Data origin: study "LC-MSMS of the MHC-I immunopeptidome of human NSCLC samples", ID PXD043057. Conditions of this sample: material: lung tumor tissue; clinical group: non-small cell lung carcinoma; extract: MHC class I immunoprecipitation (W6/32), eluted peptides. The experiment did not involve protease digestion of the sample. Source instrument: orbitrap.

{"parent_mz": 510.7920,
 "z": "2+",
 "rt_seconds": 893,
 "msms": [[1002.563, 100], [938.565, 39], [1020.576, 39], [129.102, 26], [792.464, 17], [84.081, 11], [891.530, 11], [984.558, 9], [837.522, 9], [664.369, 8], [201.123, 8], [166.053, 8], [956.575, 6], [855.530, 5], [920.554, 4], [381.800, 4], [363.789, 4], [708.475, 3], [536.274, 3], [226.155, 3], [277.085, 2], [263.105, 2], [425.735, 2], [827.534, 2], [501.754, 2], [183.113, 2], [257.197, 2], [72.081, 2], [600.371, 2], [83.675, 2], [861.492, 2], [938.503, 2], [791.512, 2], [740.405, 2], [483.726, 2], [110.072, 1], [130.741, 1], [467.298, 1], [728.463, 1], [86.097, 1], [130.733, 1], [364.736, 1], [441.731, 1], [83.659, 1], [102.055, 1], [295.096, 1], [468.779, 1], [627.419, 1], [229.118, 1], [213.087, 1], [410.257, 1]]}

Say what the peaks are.
m/z 166.053: y1 +M[+15.9949]
m/z 295.096: y2 +E
m/z 536.274: y4 +KL
m/z 664.369: y5 +K
m/z 792.464: y6 +K
m/z 891.530: y7 +V
m/z 229.118: b2 +EV
m/z 855.530: b7
m/z 277.085: y2-H2O
m/z 600.371: y5-CH4SO
m/z 728.463: y6-CH4SO
m/z 467.298: b4-H2O
m/z 708.475: b6-H2O
m/z 837.522: b7-H2O
m/z 102.055: a1
m/z 201.123: a2
m/z 827.534: a7
m/z 1020.576: p
m/z 72.081: imm(V)
m/z 84.081: imm(K-NH3)
m/z 86.097: imm(L/I)

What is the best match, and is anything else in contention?
EVKKKLEM[+15.9949] - firm, 99%